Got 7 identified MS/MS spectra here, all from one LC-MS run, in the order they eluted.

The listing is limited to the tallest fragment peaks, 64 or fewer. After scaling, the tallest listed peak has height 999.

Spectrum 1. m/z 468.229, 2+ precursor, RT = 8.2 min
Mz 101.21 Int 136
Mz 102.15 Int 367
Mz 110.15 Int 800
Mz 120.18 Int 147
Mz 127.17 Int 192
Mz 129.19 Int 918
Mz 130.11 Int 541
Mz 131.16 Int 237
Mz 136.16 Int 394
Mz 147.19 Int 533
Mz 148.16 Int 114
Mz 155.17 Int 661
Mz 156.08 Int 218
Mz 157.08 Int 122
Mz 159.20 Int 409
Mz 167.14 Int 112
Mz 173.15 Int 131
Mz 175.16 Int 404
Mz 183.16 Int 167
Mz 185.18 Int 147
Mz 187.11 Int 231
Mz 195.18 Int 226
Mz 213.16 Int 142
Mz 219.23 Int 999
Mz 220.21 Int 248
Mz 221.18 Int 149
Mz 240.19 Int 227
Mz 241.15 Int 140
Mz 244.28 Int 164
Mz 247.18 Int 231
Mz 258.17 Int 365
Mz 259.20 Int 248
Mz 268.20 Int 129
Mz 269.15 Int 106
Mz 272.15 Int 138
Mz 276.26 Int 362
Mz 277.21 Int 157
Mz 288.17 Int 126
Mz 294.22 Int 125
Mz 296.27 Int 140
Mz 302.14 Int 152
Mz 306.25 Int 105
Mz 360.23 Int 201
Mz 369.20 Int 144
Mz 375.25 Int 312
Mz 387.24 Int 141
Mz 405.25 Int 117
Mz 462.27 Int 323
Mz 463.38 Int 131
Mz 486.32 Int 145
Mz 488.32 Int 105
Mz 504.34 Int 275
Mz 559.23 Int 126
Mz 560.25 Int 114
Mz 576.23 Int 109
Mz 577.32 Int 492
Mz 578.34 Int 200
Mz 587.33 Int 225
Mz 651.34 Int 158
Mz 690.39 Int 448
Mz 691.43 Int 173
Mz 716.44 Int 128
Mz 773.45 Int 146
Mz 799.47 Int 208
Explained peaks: 147.19 (y1 +K), 276.26 (y2 +E), 405.25 (y3 +E), 462.27 (y4 +G), 576.23 (y5 +N), 247.18 (b2 +M[Oxidation]V), 360.23 (b3 +I), 129.19 (y1-H2O), 387.24 (y3-H2O), 120.18 (a1), 219.23 (a2), 463.38 (y4 isotope)
First choice: M[Oxidation]VINGEEK (prob. 99%)
Modifications: oxidation on M1; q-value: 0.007; Source protein: Endoplasmic reticulum chaperone BIP (Hsc70-3, A0A7M6URI6); Protein positions: 133-140; Residues whose order the peaks leave open: M1-V2

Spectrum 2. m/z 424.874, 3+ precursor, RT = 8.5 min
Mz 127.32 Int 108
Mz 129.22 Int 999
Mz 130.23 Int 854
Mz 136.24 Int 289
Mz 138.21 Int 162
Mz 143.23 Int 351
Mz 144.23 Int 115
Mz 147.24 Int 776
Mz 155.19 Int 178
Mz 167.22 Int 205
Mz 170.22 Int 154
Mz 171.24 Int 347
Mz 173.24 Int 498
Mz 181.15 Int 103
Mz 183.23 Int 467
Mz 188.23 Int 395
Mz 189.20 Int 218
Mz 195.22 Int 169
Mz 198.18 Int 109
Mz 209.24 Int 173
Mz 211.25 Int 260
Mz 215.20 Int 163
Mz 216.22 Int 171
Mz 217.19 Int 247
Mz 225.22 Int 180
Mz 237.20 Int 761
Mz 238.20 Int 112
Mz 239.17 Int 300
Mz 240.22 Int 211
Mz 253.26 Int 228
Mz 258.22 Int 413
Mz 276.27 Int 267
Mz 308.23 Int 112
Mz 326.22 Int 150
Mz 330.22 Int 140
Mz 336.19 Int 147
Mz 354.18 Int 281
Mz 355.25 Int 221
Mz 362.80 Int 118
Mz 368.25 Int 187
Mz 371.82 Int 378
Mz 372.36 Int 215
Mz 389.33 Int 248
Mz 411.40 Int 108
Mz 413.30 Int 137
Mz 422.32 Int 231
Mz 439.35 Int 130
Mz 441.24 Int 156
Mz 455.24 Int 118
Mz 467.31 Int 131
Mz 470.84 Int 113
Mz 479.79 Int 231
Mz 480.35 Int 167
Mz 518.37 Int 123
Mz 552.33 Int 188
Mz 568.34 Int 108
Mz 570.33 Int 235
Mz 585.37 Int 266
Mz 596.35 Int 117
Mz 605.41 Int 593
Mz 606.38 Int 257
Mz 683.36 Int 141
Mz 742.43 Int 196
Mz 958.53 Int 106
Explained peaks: 147.24 (y1 +K), 276.27 (y2 +E), 389.33 (y3 +L), 195.22 (y3^2), 518.37 (y4 +E), 605.41 (y5 +S), 742.43 (y6 +H), 371.82 (y6^2), 422.32 (y7^2 +T), 958.53 (y8 +D), 479.79 (y8^2), 216.22 (b2 +NT), 129.22 (y1-H2O), 198.18 (b2-H2O), 188.23 (a2), 413.30 (b4-NH3 or y7-H2O^2), 606.38 (y5 isotope)
First choice: NTVDTHSELEK (prob. 99%)
Modifications: none; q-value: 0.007; Source protein: Kinectin isoform X1 (LOC409414, A0A7M7L2R2); Protein positions: 968-978; Residues whose order the peaks leave open: N1-T2

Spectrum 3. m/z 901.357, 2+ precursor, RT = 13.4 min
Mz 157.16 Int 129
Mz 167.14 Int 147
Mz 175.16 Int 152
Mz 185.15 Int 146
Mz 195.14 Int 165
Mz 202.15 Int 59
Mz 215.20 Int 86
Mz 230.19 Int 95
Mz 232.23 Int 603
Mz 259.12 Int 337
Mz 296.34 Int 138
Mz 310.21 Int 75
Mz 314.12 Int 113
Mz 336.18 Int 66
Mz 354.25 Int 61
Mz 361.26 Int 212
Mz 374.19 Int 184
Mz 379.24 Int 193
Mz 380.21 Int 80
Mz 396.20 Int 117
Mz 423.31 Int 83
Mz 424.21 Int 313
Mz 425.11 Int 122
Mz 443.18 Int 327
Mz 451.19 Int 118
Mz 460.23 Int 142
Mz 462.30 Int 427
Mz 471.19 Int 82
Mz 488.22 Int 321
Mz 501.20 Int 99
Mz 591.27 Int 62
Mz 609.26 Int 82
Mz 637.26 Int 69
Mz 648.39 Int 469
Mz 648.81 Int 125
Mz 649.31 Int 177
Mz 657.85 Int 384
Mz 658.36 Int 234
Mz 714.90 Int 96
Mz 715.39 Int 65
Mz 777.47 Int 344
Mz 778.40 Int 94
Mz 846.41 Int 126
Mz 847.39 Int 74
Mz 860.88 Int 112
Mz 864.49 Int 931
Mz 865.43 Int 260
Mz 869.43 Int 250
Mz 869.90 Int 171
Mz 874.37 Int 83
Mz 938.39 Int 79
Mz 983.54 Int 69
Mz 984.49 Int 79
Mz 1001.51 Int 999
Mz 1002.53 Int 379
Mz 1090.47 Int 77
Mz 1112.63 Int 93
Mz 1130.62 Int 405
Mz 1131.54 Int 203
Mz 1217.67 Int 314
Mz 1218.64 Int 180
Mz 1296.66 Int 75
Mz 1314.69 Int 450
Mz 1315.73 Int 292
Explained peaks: 175.16 (y1 +R), 232.23 (y2 +G), 361.26 (y3 +E), 462.30 (y4 +T), 648.39 (y5 +W), 777.47 (y6 +E), 864.49 (y7 +S), 1001.51 (y8 +H), 1130.62 (y9 +E), 1217.67 (y10 +S), 609.26 (y10^2), 1314.69 (y11 +P), 657.85 (y11^2), 714.90 (y12^2 +N), 259.12 (b2 +[Gln->pyro-Glu]-QM[Oxidation]), 374.19 (b3 +D), 488.22 (b4 +N), 938.39 (b8), 157.16 (y1-H2O), 215.20 (y2-NH3), 983.54 (y8-H2O), 984.49 (y8-NH3), 1112.63 (y9-H2O), 1296.66 (y11-H2O), 648.81 (y11-H2O^2), 471.19 (b4-NH3), 460.23 (a4), 778.40 (y6 isotope), 865.43 (y7 isotope), 1002.53 (y8 isotope), 1131.54 (y9 isotope), 1218.64 (y10 isotope), 1315.73 (y11 isotope)
First choice: [Gln->pyro-Glu]-QM[Oxidation]DNPSEHSEWTEGR (prob. 99%)
Modifications: cyclisation to pyroglutamate on the N-terminus and oxidation on M2; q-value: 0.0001; Source protein: Kinectin isoform X1 (LOC409414, A0A7M7L2R2); Protein positions: 307-321; Residues whose order the peaks leave open: Q1-M2

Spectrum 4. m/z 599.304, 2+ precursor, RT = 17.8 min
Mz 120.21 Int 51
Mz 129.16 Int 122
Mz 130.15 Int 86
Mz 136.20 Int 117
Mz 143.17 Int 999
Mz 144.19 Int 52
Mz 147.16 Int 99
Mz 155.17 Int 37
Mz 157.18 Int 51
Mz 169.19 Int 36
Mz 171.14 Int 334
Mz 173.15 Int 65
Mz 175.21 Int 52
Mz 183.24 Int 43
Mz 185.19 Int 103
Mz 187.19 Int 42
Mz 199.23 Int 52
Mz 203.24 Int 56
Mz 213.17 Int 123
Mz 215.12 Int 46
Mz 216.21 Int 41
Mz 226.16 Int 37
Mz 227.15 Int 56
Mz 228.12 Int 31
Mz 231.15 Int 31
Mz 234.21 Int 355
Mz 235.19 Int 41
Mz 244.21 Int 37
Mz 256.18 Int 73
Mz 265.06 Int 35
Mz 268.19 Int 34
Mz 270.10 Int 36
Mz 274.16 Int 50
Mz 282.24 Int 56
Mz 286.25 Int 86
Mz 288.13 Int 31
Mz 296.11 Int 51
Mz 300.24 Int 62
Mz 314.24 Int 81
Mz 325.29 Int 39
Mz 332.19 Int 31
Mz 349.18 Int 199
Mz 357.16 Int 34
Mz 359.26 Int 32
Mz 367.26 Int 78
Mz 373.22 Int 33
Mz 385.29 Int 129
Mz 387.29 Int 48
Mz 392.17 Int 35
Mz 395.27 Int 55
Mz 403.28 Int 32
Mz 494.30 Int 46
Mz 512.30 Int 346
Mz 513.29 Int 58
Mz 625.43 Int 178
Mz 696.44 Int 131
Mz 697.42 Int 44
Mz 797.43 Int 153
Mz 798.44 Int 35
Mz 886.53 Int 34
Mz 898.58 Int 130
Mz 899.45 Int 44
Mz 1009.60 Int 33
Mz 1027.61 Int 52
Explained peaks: 147.16 (y1 +K), 234.21 (y2 +S), 349.18 (y3 +D), 512.30 (y4 +Y), 625.43 (y5 +I), 696.44 (y6 +A), 797.43 (y7 +T), 898.58 (y8 +T), 1027.61 (y9 +E), 171.14 (b2 +GL), 300.24 (b3 +E), 129.16 (y1-H2O), 332.19 (y3-NH3), 494.30 (y4-H2O), 1009.60 (y9-H2O), 282.24 (b3-H2O), 143.17 (a2), 373.22 (a4), 136.20 (immonium Y), 513.29 (y4 isotope), 697.42 (y6 isotope), 798.44 (y7 isotope), 899.45 (y8 isotope)
First choice: GLETTAIYDSK (prob. 99%)
Modifications: none; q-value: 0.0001; Source protein: Acyl-coenzyme A oxidase (LOC552757, A0A7M7MUI6); Protein positions: 165-175; Residues whose order the peaks leave open: G1-L2

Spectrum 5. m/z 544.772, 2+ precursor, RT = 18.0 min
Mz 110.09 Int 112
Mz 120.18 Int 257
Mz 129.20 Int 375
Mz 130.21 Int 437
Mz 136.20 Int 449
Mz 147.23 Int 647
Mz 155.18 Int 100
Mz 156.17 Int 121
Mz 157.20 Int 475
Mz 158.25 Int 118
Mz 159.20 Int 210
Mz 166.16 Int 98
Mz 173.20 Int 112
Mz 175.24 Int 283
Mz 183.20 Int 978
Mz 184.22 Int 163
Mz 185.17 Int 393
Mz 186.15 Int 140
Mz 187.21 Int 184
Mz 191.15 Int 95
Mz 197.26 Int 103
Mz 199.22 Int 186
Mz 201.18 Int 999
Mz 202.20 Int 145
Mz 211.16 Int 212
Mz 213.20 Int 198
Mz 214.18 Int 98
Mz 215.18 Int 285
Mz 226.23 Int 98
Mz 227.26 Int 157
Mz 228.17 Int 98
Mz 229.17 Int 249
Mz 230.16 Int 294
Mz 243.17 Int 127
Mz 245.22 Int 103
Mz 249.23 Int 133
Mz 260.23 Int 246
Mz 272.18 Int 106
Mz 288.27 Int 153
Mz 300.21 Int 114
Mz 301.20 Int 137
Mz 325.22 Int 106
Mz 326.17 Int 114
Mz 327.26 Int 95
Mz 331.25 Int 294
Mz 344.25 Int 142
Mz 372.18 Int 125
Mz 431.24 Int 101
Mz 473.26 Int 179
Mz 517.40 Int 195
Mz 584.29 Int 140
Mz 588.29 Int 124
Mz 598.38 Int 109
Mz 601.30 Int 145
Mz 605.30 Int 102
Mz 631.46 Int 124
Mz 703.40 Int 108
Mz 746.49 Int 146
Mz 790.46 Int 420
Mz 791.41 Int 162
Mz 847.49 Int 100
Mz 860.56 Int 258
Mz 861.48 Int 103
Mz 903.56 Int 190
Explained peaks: 147.23 (y1 +K), 260.23 (y2 +I), 331.25 (y3 +A), 517.40 (y4 +W), 631.46 (y5 +N), 746.49 (y6 +D), 860.56 (y7 +N), 229.17 (b2 +EV), 129.20 (y1-H2O), 211.16 (b2-H2O), 325.22 (b3-H2O), 326.17 (b3-NH3), 201.18 (a2), 159.20 (immonium W), 861.48 (y7 isotope)
First choice: EVNDNWAIK (prob. 99%)
Modifications: none; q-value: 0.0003; Source protein: NADH dehydrogenase [ubiquinone] iron-sulfur protein 6, mitochondrial (412328, A0A7M7R9S1); Protein positions: 63-71; Residues whose order the peaks leave open: E1-V2

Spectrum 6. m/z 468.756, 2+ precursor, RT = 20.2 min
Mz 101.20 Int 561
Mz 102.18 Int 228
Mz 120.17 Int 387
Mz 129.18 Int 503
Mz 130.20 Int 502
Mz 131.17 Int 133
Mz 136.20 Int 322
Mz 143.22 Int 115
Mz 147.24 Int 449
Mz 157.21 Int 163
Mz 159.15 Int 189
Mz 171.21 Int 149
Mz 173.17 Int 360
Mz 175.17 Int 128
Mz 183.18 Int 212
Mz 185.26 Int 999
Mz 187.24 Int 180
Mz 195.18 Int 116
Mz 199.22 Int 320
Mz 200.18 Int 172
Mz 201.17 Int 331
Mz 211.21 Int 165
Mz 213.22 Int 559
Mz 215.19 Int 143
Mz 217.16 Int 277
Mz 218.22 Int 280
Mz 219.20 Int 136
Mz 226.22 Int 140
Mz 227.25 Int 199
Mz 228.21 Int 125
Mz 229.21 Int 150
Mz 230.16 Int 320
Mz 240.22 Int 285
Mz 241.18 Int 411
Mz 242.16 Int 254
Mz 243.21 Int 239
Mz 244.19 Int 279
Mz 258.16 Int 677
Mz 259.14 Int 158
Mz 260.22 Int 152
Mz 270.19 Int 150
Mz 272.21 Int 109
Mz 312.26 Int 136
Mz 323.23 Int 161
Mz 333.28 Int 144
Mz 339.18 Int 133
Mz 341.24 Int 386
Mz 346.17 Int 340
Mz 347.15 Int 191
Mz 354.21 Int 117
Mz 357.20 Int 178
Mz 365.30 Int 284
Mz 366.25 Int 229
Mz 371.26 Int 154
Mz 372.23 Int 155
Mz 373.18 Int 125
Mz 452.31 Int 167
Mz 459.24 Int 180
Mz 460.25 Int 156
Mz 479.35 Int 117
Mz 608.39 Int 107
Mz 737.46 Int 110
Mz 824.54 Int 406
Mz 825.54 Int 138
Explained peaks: 147.24 (y1 +K), 218.22 (y2 +A), 365.30 (y3 +F), 201.17 (b2 +IS), 459.24 (b4 +EE), 129.18 (y1-H2O), 183.18 (b2-H2O), 312.26 (b3-H2O), 173.17 (a2), 120.17 (immonium F)
First choice: ISEELFAK (prob. 98%)
Modifications: none; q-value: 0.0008; Source protein: Uncharacterized protein LOC552728 (LOC552728, A0A7M7MPW4); Protein positions: 435-442; Residues whose order the peaks leave open: I1-S2

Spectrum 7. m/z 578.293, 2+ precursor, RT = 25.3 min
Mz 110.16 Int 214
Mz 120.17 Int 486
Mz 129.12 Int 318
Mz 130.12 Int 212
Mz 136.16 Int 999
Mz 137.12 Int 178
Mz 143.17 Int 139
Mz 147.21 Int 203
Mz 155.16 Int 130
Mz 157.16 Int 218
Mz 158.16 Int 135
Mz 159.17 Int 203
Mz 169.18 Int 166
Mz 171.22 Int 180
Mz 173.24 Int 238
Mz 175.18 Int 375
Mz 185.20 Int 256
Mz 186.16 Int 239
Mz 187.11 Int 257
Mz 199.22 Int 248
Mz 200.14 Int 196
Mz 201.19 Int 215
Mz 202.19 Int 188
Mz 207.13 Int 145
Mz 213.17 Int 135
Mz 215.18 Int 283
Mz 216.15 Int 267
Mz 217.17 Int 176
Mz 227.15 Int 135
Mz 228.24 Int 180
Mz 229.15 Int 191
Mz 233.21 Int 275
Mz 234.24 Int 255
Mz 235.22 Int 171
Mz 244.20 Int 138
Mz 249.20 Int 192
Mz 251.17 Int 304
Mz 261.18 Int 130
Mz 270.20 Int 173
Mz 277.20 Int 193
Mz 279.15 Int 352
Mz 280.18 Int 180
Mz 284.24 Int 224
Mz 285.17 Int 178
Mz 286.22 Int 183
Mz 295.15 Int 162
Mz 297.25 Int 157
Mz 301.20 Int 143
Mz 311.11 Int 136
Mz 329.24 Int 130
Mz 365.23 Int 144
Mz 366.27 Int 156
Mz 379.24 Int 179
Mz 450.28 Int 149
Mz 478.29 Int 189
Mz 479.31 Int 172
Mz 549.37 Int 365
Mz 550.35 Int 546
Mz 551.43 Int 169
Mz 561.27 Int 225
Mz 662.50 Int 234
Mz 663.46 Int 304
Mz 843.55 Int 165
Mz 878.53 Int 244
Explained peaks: 175.18 (y1 +R), 379.24 (y3 +FG), 478.29 (y4 +V), 549.37 (y5 +A), 662.50 (y6 +I), 279.15 (b2 +YD), 366.27 (b3 +S), 157.16 (y1-H2O), 215.18 (y2-NH3), 261.18 (b2-H2O), 251.17 (a2), 120.17 (immonium F)
First choice: YDSQIAVFGR (prob. 99%)
Modifications: none; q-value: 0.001; Source protein: E1 ubiquitin-activating enzyme (410958, A0A7M7R561); Protein positions: 447-456; Residues whose order the peaks leave open: Y1-D2, F8-G9

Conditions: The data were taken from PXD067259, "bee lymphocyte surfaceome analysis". Taxonomy: Apis mellifera. Proteins were cut into peptides with trypsin. Note that the data were acquired on Orbitrap Exploris 240 with HCD fragmentation. Low-resolution MS/MS; allow 0.5 m/z on fragment masses.